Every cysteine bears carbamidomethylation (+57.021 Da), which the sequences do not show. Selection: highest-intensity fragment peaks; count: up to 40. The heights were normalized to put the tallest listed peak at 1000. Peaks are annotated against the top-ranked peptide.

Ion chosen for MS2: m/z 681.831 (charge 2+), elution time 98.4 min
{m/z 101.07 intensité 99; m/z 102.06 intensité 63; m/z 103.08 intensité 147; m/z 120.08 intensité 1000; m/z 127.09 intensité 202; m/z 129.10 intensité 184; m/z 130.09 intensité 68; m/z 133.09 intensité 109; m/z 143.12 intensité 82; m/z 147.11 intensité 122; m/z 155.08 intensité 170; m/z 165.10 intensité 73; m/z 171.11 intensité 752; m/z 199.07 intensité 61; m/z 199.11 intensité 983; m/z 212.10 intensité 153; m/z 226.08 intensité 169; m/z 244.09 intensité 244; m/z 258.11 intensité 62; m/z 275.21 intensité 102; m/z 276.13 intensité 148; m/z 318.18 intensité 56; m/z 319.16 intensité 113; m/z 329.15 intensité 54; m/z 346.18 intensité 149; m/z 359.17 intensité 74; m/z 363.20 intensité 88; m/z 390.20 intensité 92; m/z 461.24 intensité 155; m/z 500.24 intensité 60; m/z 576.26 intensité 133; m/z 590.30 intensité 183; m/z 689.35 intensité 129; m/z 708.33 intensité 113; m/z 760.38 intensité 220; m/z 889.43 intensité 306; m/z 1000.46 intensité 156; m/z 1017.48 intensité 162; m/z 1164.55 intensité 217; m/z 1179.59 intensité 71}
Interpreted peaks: y(1) = 147.11 | y(3) = 319.16 | y(4) = 390.20 | y(5) = 461.24 | y(6) = 576.26 | y(7) = 689.35 | y(8) = 760.38 | y(9) = 889.43 | y(10) = 1017.48 | y(11) = 1164.55 | b(2) = 199.11 | b(3) = 346.18 | y(1)-H2O = 129.10 | y(1)-NH3 = 130.09 | y(10)-NH3 = 1000.46 | y(10)-H2O^2+ = 500.24 | a(2) = 171.11 | a(3) = 318.18 | internal AGD = 244.09 | internal QE = 258.11 | internal FQ = 276.13 | internal QEA = 329.15 | immonium Q = 101.07 | immonium E = 102.06 | immonium F = 120.08
Peptide call: (+26)-TAFQEALDAAGDK
Assignment confidence: 0.70
Observed mass: 1361.647 Da

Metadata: Origin (species): Homo sapiens. Experimental condition: material: skin stratum corneum (tape strip); clinical group: actinic keratosis lesion. Cleaved with trypsin. Spectra were recorded on Q Exactive using HCD fragmentation.